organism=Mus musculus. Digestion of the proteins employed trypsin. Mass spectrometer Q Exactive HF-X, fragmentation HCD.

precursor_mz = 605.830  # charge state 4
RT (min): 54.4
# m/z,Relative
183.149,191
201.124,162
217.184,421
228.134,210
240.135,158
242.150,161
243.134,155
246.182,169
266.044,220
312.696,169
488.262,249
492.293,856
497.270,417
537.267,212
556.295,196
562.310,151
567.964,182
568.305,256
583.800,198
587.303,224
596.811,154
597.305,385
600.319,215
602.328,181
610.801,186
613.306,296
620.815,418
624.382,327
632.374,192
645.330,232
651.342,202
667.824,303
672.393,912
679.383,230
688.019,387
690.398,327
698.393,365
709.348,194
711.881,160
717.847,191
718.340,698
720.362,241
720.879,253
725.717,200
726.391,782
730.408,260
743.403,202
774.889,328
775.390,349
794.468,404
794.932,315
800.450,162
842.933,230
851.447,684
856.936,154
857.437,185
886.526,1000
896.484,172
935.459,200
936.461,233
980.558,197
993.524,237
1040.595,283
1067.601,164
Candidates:
* ARAEAGGLKEQELSWGLHQIVK (confidence 0.90)
Mods: none; Calculated mass: 2419.2972 Da; Matched intensity: 29%; Bonds covered: 10 of 21; From protein: N-terminal kinase-like protein (Scyl1, Q9EQC5); Residues: 105-126; Protein's organism: Mus musculus; Precursor neutral mass: 2419.291 Da; Order not shown by the fragments: A1-G7, K9-Q11, W15-L17, V21-K22
What each peak is: 492.29 -> LHQI internal, 726.39 -> b(8), 620.82 -> b(12)^2, 688.02 -> b(19)^3, 698.39 -> a(8), 624.38 -> y(5), 613.31 -> b(7), 720.88 -> b(14)^2, 645.33 -> b(18)^3, 228.13 -> GGL internal, 725.72 -> b(20)^3, 980.56 -> y(8), 556.30 -> b(11)^2, 246.18 -> y(2), 312.70 -> y(5)^2, 1067.60 -> y(9), 711.88 -> b(14)-18^2